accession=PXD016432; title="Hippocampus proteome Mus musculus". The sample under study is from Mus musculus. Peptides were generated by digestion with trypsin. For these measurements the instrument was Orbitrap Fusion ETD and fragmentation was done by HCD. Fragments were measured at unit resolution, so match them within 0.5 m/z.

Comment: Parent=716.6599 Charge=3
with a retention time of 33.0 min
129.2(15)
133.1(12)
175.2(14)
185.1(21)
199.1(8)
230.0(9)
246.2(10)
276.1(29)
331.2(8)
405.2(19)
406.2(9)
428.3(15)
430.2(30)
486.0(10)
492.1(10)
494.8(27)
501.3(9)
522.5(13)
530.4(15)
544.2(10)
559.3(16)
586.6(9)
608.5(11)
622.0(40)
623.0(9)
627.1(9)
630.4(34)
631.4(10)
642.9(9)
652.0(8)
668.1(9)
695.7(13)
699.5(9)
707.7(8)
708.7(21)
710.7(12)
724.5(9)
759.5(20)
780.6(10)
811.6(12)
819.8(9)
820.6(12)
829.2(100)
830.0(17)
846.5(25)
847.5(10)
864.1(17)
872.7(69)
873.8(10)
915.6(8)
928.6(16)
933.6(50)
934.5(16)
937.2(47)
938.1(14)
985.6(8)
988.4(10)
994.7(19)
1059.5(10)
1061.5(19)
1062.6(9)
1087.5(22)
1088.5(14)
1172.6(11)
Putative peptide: C(+57.02)DESPNREVQSSEAEALAR
Confidence: near certain
Also possible: none in contention
Theoretical neutral mass: 2146.9549 Da; Precursor mass error: +1.4 ppm; Bond coverage: 15 of 18; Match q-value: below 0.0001; From protein: GTP-binding protein Di-Ras2 (Diras2, Q5PR73); Location: 123-141
Marked peaks: 829.2 = y15++ | 872.7 = y16++ | 933.6 = y9+ | 937.2 = y17++ | 630.4 = y6+ | 430.2 = y4+ | 276.1 = b2+ | 494.8 = b8++ | 846.5 = y8+ | 1087.5 = b9+ | 759.5 = y7+ | 405.2 = b3+ | 994.7 = y18++ | 1061.5 = y10+ | 559.3 = y5+ | 934.5 = y9+ M+1 | 1088.5 = b9+ M+1 | 175.2 = y1+ | 695.7 = b12++ | 710.7 = prec-H2O+++ | 133.1 = a1+ | 608.5 = b10++ | 847.5 = y8+ M+1 | 631.4 = y6+ M+1 | 492.1 = b4+ | 780.6 = y14++ | 988.4 = b8+ | 246.2 = y2+ | 1062.6 = y10+ M+1 | 642.9 = b11-H2O++ | 652.0 = b11++